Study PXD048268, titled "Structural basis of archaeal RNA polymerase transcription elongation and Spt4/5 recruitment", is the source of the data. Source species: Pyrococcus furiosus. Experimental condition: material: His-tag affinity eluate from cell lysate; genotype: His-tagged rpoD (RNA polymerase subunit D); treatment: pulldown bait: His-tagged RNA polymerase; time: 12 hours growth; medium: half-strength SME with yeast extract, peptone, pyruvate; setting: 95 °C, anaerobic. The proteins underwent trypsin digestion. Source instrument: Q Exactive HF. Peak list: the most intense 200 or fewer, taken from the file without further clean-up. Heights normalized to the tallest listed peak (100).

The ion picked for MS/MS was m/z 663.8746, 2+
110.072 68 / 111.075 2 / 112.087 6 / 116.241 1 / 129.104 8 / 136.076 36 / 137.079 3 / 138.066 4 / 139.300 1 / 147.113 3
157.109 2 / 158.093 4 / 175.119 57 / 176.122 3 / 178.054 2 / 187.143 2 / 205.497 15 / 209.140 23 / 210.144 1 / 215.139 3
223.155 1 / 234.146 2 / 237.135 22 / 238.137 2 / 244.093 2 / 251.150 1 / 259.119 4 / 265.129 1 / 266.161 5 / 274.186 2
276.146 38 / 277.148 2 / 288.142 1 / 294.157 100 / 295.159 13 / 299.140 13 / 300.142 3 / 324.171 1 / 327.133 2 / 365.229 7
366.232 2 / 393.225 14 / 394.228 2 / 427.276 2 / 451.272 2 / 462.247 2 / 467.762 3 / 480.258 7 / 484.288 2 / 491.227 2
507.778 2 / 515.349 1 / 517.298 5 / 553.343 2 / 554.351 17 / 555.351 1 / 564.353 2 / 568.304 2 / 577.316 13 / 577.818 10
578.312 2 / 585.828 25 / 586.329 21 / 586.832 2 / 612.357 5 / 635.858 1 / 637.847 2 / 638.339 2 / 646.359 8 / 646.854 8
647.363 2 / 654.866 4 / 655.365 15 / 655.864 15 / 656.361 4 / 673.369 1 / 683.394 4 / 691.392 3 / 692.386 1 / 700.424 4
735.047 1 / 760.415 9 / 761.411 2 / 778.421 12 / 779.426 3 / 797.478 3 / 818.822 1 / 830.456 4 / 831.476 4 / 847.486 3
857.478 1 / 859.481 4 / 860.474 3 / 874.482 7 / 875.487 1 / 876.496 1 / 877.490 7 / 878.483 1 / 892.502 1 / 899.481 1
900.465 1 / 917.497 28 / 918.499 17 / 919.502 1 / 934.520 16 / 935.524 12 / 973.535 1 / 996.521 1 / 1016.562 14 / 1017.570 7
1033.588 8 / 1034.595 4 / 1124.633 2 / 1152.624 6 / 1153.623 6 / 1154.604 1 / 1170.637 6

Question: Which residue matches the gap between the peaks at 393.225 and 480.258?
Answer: The gap equals 87.033 and corresponds to serine (S), which has a residue mass of 87.032.

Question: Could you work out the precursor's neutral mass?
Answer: The neutral mass is 1325.735 Da, from (m/z − 1.00728) × 2.

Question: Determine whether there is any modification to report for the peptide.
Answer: No, none.

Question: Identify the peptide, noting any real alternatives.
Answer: GVHVSFANALRR
Estimated confidence: very high

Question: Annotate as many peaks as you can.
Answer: 294.157 -> b3, 110.072 -> H immonium, 175.119 -> y1, 276.146 -> b3-H2O, 917.497 -> y8-NH3, 585.828 -> y10(2+), 209.140 -> int VH-CO, 237.135 -> int VH, 586.329 -> y10(2+) 13C, 918.499 -> y8-NH3 13C, 934.520 -> y8, 655.864 -> precursor-NH3(2+) 13C, 655.365 -> precursor-NH3(2+), 393.225 -> b4, 1016.562 -> y9-NH3, 577.316 -> y10-NH3(2+), 295.159 -> b3 13C, 935.524 -> y8 13C, 577.818 -> y10-NH3(2+) 13C, 129.104 -> a2, 1033.588 -> y9, 365.229 -> a4, 1017.570 -> y9-NH3 13C, 480.258 -> b5, 1153.623 -> y10-NH3, 112.087 -> R-NH3 immonium, 1170.637 -> y10, 1152.624 -> b11, 266.161 -> a3, 517.298 -> y9(2+), 612.357 -> y5-NH3, 1034.595 -> y9 13C, 830.456 -> y7-NH3, 654.866 -> precursor-H2O(2+), 656.361 -> precursor-NH3(2+) 13C2, 683.394 -> y6-NH3, 700.424 -> y6, 158.093 -> y1-NH3, 847.486 -> y7, 176.122 -> y1 13C, 467.762 -> y8(2+), 586.832 -> y10(2+) 13C2, 157.109 -> y1-H2O, 394.228 -> b4 13C, 277.148 -> b3-H2O 13C, 1124.633 -> a11, 427.276 -> y3-NH3, 111.075 -> H immonium 13C, 462.247 -> b5-H2O, 568.304 -> b11-NH3(2+), 238.137 -> int VH 13C, 366.232 -> a4 13C, 919.502 -> y8-NH3 13C2, 996.521 -> b10, 515.349 -> y4, 210.144 -> int VH-CO 13C

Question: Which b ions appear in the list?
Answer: b3, b4, b5, b10 and b11.

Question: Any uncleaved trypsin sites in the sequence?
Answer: Missed cleavage count: 1; located after R11.

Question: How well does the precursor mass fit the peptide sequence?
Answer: With a calculated m/z of 663.8731, the error comes to +2.3 ppm.